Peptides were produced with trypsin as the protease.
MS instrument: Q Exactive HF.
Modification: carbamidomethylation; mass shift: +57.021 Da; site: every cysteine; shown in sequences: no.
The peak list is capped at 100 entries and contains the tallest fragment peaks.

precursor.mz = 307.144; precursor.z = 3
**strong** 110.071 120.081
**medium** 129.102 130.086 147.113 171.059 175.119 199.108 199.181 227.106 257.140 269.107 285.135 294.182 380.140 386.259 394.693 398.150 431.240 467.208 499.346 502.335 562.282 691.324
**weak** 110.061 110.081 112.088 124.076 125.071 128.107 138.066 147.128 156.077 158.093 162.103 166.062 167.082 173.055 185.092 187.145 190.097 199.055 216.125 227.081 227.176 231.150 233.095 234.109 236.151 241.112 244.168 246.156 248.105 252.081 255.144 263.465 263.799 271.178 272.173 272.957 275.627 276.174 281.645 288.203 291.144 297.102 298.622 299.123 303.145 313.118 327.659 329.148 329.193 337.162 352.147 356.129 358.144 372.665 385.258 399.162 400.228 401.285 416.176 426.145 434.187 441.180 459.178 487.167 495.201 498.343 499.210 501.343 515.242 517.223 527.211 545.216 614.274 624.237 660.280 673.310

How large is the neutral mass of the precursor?
Applying (m/z − 1.00728) × 3 yields 918.410 Da.

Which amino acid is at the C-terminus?
Lysine [K].

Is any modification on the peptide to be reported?
Negative.

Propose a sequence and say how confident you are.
{"MPEMHFK": "99%"}

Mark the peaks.
147.113 -> y1 | 294.182 -> y2 | 431.240 -> y3 | 216.125 -> y3++ | 562.282 -> y4 | 281.645 -> y4++ | 691.324 -> y5 | 394.693 -> y6++ | 263.465 -> y6+++ | 358.144 -> b3 | 129.102 -> y1-H2O | 130.086 -> y1-NH3 | 276.174 -> y2-H2O | 673.310 -> y5-H2O | 337.162 -> y5-H2O++ | 380.140 -> int. EMH-H2O | 398.150 -> int. EMH | 416.176 -> int. MHF | 495.201 -> int. PEMH | 545.216 -> int. EMHF | 110.071 -> Imm-H | 120.081 -> Imm-F